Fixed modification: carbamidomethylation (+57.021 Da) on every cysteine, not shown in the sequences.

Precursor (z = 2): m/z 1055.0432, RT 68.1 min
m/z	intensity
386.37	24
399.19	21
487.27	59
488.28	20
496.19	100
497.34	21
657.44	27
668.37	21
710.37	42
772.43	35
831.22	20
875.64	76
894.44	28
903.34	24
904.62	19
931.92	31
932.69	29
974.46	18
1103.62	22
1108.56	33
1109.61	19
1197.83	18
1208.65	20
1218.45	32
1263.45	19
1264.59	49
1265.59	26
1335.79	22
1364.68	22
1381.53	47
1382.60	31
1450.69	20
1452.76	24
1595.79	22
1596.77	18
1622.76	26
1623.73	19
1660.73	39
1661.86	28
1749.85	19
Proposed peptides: {"ITSFPIDAGVDVAITIPHDQ": "99%"}
Modifications: none | Calculated monoisotopic mass: 2108.0790 Da | Precursor mass error: -3.4 ppm | Matched intensity: 46% | Cleavages seen: 10 of 19 | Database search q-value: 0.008 | Protein: Small ribosomal subunit protein uS10 (C3747_116g35, A0A2V2WDB1) | Position in protein: 98-117 | Observed mass: 2108.072 Da | Residues the ladder does not order: I1-S3, P5-I6, G9-V10, D11-V12, A13-I14, T15-I16, H18-Q20
Annotation: 399.19 [y3]; 496.19 [y4]; 497.34 [y4 isotope]; 668.37 [y13 2+]; 710.37 [y6]; 831.22 [y16 2+]; 894.44 [y8]; 904.62 [y17 2+]; 1108.56 [y10]; 1109.61 [y10 isotope]; 1264.59 [y12]; 1265.59 [y12 isotope]; 1335.79 [y13]; 1450.69 [y14]; 1595.79 [b16-H2O]; 1596.77 [b16-H2O isotope]; 1660.73 [y16]; 1661.86 [y16 isotope]

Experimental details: Source organism: Trypanosoma cruzi Dm28c. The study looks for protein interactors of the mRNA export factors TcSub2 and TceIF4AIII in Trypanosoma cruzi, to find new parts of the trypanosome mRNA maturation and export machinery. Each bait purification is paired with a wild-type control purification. The sample: strain: Dm28c; treatment: pull-down bait TcSub2. Digestion: trypsin. Instrument for these spectra: LTQ Orbitrap XL ETD. Low-resolution MS/MS; allow 0.5 m/z on fragment masses.